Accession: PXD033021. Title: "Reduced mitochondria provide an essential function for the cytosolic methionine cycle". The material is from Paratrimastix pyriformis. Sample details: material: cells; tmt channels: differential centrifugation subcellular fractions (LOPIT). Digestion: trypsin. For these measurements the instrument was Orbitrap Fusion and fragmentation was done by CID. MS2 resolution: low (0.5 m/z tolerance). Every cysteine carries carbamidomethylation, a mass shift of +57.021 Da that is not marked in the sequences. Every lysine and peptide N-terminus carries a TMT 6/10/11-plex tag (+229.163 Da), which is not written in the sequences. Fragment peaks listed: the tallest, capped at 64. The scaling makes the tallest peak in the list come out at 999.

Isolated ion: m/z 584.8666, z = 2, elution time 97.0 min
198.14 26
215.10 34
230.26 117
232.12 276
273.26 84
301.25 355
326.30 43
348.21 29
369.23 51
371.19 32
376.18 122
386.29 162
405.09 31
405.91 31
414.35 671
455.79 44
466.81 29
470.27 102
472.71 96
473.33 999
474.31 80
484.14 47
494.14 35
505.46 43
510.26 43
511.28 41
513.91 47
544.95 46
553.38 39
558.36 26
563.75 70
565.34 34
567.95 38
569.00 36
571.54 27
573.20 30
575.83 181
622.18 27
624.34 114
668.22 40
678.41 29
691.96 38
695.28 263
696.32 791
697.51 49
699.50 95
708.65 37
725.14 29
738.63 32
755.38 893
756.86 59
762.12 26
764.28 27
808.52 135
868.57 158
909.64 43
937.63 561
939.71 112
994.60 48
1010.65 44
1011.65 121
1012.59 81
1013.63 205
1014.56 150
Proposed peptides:
1. AIPLALEGR (firm, 99%)
PTMs: only the fixed ones
Monoisotopic mass: 1167.7178 Da
Precursor mass error: +0.7 ppm
Matched intensity: 45%
Bonds covered: 7 of 8
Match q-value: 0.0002
Neutral mass: 1167.719 Da
Stretches of unproven order: P3-L4
Fragment matches:
| m/z | ion |
|---|---|
| 215.10 | y2-NH3 |
| 232.12 | y2 |
| 273.26 | a1 |
| 301.25 | b1 |
| 386.29 | a2 |
| 414.35 | b2 |
| 474.31 | y4 |
| 575.83 | precursor-H2O²⁺ |
| 624.34 | b4 |
| 755.38 | y7 |
| 808.52 | b6 |
| 868.57 | y8 |
| 909.64 | a7 |
| 937.63 | b7 |
| 994.60 | b8 |